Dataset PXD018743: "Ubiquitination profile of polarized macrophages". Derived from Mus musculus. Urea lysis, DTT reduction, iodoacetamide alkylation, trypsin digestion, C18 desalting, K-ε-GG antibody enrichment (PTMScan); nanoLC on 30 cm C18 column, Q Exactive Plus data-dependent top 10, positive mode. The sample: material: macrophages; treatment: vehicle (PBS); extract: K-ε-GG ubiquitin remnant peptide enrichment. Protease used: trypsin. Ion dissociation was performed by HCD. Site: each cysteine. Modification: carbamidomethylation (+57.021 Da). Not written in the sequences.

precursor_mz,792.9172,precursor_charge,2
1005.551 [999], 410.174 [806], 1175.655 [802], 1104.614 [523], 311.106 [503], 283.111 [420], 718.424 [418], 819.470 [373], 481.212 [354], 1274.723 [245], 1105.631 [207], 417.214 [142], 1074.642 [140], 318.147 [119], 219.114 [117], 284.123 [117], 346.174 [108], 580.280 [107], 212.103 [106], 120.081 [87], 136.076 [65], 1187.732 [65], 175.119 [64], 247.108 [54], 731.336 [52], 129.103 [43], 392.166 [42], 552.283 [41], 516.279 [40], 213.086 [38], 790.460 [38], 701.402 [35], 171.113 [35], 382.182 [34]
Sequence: M(ox)YVAVWTPYGILR
Probability correct: 0.99
Mods: oxidation on M1; Chemical formula: C76H113N17O18S; Calculated monoisotopic mass: 1583.8170 Da; Share of listed intensity explained: 86%; Bonds covered: 7 of 12; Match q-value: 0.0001; Source protein: Coagulation factor XIII A chain (F13a1, Q8BH61); Taxon: Mus musculus; Measured neutral mass: 1583.820 Da; Order not shown by the fragments: M1-Y2, P8-L12
Peak identities:
1005.551 [999] "y8", 410.174 [806] "b3", 1175.655 [802] "y10", 1104.614 [523] "y9", 311.106 [503] "b2", 283.111 [420] "a2", 718.424 [418] "y6", 819.470 [373] "y7", 481.212 [354] "b4", 1274.723 [245] "y11", 1105.631 [207] "unassigned", 417.214 [142] "b4-CH4SO", 1074.642 [140] "unassigned", 318.147 [119] "internal PYG", 219.114 [117] "unassigned", 284.123 [117] "unassigned", 346.174 [108] "b3-CH4SO", 580.280 [107] "b5", 212.103 [106] "unassigned", 120.081 [87] "unassigned", 136.076 [65] "imm. Y", 1187.732 [65] "unassigned", 175.119 [64] "y1", 247.108 [54] "b2-CH4SO", 731.336 [52] "unassigned", 129.103 [43] "unassigned", 392.166 [42] "b3-H2O", 552.283 [41] "a5", 516.279 [40] "b5-CH4SO", 213.086 [38] "unassigned", 790.460 [38] "unassigned", 701.402 [35] "y6-NH3", 171.113 [35] "internal VA", 382.182 [34] "a3"